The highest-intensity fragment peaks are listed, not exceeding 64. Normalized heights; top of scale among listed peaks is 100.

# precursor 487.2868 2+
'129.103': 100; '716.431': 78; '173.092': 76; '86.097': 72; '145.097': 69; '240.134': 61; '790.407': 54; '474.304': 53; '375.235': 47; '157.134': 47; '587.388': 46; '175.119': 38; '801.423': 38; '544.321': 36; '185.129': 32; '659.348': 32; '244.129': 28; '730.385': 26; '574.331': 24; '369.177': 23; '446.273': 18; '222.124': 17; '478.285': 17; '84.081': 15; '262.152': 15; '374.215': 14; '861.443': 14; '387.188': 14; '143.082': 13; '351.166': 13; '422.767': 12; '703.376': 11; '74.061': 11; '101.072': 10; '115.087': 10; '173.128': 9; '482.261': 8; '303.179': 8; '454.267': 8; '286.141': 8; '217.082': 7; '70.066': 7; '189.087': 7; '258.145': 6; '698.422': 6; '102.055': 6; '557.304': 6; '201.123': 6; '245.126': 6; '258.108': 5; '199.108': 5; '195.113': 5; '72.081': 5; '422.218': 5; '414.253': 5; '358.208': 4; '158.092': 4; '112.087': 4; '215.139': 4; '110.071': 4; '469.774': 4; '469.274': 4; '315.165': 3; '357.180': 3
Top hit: EKEIVLSR, high
Modified residues: none
Molecular formula: C42H76N12O14
Monoisotopic mass: 972.5604 Da
Bonds covered: 7 of 7
From protein: AAA+ ATPase domain-containing protein (FRAAL1932, Q0RPF1)
Location: 217-224
Order not shown by the fragments: none
Fragment matches: 175.119 (y1) | 262.152 (y2) | 375.235 (y3) | 474.304 (y4) | 587.388 (y5) | 716.431 (y6) | 422.767 (y7++) | 258.145 (b2) | 387.188 (b3) | 158.092 (y1-NH3) | 245.126 (y2-NH3) | 358.208 (y3-NH3) | 698.422 (y6-H2O) | 414.253 (y7-NH3++) | 240.134 (b2-H2O) | 369.177 (b3-H2O) | 482.261 (b4-H2O) | 102.055 (a1) | 478.285 (p-H2O++) | 72.081 (imm V) | 84.081 (imm K-NH3) | 86.097 (imm L/I) | 112.087 (imm R-NH3)
Looks chimeric with: LASEQASLR (2+, m/z 487.77): 185.129 (b2) | 446.273 (y4) | 574.331 (y5) | 703.376 (y6) | 790.407 (y7) | 861.443 (y8)

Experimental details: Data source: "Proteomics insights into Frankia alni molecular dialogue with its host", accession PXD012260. Origin (species): Frankia alni ACN14a. Experimental condition: strain: ACN14a. The digestion used trypsin. Acquired on Q Exactive.